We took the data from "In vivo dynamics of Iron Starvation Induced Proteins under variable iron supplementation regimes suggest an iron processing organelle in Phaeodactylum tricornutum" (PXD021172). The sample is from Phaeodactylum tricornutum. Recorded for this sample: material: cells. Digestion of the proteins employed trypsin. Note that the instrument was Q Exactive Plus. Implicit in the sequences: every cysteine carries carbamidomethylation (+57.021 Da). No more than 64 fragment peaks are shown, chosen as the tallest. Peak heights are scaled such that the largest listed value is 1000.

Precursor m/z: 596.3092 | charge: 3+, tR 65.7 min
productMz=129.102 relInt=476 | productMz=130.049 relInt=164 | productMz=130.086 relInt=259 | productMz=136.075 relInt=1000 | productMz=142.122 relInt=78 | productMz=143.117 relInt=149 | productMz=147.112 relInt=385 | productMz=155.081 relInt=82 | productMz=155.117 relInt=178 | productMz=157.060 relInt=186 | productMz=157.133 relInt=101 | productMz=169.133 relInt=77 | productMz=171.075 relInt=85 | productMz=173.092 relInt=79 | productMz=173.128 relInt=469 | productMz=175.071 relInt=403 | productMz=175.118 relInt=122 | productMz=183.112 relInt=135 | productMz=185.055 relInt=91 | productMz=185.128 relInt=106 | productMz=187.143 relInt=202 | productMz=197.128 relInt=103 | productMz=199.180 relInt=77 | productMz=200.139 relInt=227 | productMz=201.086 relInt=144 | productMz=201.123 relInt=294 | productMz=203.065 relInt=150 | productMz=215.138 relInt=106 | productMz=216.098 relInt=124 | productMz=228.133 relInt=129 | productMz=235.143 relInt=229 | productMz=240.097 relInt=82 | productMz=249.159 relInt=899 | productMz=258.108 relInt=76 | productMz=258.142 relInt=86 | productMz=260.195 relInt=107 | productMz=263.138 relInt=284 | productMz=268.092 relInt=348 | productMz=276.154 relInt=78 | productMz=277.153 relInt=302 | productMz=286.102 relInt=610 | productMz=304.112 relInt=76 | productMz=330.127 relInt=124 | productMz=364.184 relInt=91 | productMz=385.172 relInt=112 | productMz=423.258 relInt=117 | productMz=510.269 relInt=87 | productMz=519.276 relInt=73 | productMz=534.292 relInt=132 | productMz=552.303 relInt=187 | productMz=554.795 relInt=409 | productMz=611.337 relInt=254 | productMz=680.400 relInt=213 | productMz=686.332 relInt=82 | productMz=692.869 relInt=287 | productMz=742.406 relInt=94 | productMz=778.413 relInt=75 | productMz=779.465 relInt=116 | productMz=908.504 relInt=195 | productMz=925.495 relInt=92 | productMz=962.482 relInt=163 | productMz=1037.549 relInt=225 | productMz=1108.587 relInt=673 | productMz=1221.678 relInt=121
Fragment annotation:
147.112,y1
260.195,y2
423.258,y3
552.303,y4
680.400,y5
779.465,y6
908.504,y7
1037.549,y8
519.276,y8++
1108.587,y9
554.795,y9++
1221.678,y10
611.337,y10++
692.869,y11++
742.406,y12++
203.065,b2
304.112,b3
129.102,y1-H2O
130.086,y1-NH3
534.292,y4-H2O
510.269,y8-H2O++
185.055,b2-H2O
286.102,b3-H2O
385.172,b4-H2O
175.071,a2
157.133,int(IA-CO)
173.092,int(AE-CO)
173.128,int(TV-CO)
183.112,int(TV-H2O)
185.128,int(IA)
201.086,int(AE)
201.123,int(TV)
235.143,int(VY-CO)
249.159,int(YI-CO)
258.142,int(KE)
263.138,int(VY)
277.153,int(YI)
330.127,int(AEE)
364.184,int(TVY)
136.075,imm(Y)
Sequence: DSTVYIAEEVKEYLK (prob. 99%)
Modifications: none
Molecular formula: C81H127N17O28
Theoretical neutral mass: 1785.9036 Da
Share of listed intensity explained: 77%
Backbone bonds with an ion: 13 of 14
From protein: Clathrin heavy chain (CHC, B7G4Y3)
Stretches of unproven order: D1-S2